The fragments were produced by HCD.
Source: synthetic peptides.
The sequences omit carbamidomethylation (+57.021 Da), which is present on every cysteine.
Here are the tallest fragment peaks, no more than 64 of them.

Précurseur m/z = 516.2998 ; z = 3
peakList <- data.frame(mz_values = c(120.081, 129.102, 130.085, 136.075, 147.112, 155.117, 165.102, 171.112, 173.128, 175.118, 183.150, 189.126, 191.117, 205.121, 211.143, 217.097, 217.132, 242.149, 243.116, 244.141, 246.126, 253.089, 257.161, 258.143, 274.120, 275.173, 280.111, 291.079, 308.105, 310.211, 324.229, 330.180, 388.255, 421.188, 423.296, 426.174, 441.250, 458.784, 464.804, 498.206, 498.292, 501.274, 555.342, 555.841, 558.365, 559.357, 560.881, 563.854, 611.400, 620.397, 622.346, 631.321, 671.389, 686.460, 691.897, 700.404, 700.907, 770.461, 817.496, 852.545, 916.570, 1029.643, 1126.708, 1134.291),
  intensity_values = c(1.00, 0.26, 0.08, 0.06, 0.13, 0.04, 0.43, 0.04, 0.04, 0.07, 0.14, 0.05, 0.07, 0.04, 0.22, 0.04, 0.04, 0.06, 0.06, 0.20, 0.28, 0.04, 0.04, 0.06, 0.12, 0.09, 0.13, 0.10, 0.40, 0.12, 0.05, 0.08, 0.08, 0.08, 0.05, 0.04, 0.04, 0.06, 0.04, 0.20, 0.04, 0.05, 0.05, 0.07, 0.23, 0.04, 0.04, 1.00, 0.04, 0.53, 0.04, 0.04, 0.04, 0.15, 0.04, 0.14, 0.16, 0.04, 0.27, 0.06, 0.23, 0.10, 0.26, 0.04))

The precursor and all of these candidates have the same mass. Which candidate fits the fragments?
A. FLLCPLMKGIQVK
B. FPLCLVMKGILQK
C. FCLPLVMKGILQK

Option: C; peptide: FCLPLVMKGILQK. b and y ion matches: 5 for A, 11 for B and 16 for C.

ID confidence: 99%
Matched peaks:
y1 +K	147.112
y2 +Q	275.173
y3 +L	388.255
y5 +GI	558.365
y6 +K	686.460
y7 +M	817.496
y8 +V	916.570
y8++	458.784
y9 +L	1029.643
y10 +P	1126.708
y10++	563.854
y11++ +L	620.397
y12++ +C	700.404
b2 +FC	308.105
b3 +L	421.188
b5 +PL	631.321
y1-H2O	129.102
y1-NH3	130.085
y2-H2O	257.161
y2-NH3	258.143
y10-NH3++	555.342
b12-H2O++	691.897
a2	280.111
int GI	171.112
int LP-CO	183.150
int LP	211.143
int LQ	242.149
int CL-CO	246.126
int CL	274.120
int PLV	310.211
int LPL	324.229
int LPLV	423.296
int PLVM	441.250
immonium F	120.081
y10-NH3++ 13C	555.841
y12++ 13C	700.907